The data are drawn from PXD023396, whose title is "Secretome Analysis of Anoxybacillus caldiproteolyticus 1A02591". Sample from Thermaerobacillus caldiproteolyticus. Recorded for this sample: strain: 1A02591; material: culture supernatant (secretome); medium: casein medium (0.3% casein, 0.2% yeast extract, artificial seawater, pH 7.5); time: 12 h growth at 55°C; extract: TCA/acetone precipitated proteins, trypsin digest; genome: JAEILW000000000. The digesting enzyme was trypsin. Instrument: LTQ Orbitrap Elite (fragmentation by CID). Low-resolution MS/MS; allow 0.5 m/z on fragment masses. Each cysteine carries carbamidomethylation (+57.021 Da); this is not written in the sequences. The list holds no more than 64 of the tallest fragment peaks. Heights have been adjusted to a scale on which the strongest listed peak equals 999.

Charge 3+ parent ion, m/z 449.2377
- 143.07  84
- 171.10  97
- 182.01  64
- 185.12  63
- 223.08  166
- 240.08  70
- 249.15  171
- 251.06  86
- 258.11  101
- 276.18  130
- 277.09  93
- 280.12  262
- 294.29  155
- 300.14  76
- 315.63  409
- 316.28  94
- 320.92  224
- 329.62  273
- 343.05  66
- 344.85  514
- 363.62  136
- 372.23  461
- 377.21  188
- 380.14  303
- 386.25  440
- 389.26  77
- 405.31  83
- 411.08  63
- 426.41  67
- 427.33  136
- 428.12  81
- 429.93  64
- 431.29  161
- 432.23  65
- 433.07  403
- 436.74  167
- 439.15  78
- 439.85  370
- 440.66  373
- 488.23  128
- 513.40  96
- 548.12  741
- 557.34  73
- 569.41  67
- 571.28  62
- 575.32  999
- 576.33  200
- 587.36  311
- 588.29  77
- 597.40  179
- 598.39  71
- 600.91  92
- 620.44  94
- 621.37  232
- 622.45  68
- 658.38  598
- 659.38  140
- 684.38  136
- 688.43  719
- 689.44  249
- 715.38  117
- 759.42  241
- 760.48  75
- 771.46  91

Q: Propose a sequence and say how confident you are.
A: SDREVALEGIEK - 99%

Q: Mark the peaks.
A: b(2)-H2O+ = 185.12 | y(2)+ = 276.18 | b(5)++ = 294.29 | b(6)-H2O++ = 320.92 | b(6)++ = 329.62 | y(6)++ = 344.85 | b(7)-H2O++ = 377.21 | y(7)++ = 380.14 | b(7)++ = 386.25 | y(3)+ = 389.26 | y(8)++ = 429.93 | b(4)+ = 488.23 | y(5)-H2O+ = 557.34 | y(5)+ = 575.32 | y(5)+ isotope = 576.33 | b(5)+ = 587.36 | b(5)+ isotope = 588.29 | b(6)+ = 658.38 | b(6)+ isotope = 659.38 | y(6)+ = 688.43 | y(6)+ isotope = 689.44 | y(7)+ = 759.42 | y(7)+ isotope = 760.48 | b(7)+ = 771.46

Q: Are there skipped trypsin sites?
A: The peptide has 1, after R3.

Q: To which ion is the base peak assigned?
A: The signal at m/z 575.32 is annotated y(5)+: the last 5 residues (EGIEK), charge 1+.

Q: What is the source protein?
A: long-chain-alcohol dehydrogenase (HNR31_002379, A0A7W0C0N7), residues 320 to 331.

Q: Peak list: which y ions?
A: y2, y3, y5, y6, y7 and y8.